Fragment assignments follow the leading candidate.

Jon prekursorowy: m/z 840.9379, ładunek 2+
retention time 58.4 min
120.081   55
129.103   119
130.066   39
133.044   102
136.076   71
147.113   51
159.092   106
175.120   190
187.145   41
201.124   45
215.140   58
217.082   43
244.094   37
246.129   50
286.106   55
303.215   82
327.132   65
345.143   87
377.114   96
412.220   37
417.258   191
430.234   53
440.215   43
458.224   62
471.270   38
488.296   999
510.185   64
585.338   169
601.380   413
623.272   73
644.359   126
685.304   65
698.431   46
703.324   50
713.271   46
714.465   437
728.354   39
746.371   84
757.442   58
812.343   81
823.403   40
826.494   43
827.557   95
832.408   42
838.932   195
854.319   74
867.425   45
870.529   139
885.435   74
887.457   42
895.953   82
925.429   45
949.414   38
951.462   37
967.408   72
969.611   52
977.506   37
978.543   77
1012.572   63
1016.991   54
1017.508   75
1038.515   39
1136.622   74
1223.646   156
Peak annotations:
  175.120 y1
  187.145 internal-TL-CO
  201.124 internal-LS
  215.140 internal-TL
  217.082 internal-DT
  244.094 b3
  303.215 y2
  327.132 b4-H2O
  345.143 b4
  417.258 y3
  430.234 a5
  440.215 b5-H2O
  458.224 b5
  471.270 y4-NH3
  488.296 y4
  601.380 y5
  703.324 b8
  714.465 y6
  827.557 y7
  854.319 b9
  967.408 b10
  978.543 y8
  1136.622 y10
  1223.646 y11
Plausible peptides:
  AGDTLSGTC(+47.98)LLIANKR (0.90)
Modifications: trioxidation on C9 | Intensity explained: 56% | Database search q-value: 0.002 | Protein match: Histone-arginine methyltransferase CARM1 (CARM1, Q86X55) | Protein positions: 430-445 | Stretches of unproven order: A1-D3, G7-T8

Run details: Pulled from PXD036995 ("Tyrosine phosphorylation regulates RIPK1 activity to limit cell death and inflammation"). The sample derives from Homo sapiens. Experimental condition: strain: HEK293T; material: cells; genotype: overexpression of Flag-tagged human RIPK1; treatment: anti-Flag pull-down of Flag-RIPK1; extract: anti-Flag immunoprecipitate, in-gel tryptic digest. Proteins were cut into peptides with trypsin. MS/MS on Orbitrap Fusion, fragmentation by HCD.